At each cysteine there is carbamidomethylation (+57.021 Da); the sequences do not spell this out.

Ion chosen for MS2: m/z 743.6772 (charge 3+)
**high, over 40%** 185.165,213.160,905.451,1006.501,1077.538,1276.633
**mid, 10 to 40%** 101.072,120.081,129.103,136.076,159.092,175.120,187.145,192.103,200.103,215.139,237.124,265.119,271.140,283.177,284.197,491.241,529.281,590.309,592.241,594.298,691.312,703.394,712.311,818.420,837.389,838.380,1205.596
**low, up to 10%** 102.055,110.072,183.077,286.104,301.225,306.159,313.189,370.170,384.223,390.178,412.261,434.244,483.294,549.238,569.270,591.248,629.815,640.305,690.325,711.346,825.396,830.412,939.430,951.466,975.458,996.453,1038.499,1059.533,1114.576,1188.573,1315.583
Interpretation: YTPSGQAGAAASESLFVSN[+0.9840]HAY
ID confidence: strong, 85%
Runners-up: none found
PTMs: deamidation on N19 | Elemental formula: C98H141N25O35 | Calculated mass: 2228.0022 Da | Explained intensity: 18% | Cleavages seen: 8 of 21 | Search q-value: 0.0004
Peak labels:
101.072,Q immonium
102.055,E immonium
110.072,H immonium
120.081,F immonium
136.076,Y immonium
237.124,a(2)
265.119,b(2)
390.178,y(3)
592.241,y(5)
690.325,y(13)-17(2+)
691.312,y(6)
838.380,y(7)
951.466,y(8)
975.458,b(11)
1038.499,y(9)

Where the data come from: Biological source: Homo sapiens. Recorded for this sample: material: brain tissue; clinical group: idiopathic Parkinson's disease. Digestion enzyme: trypsin. Mass spectrometer Q Exactive HF, fragmentation HCD.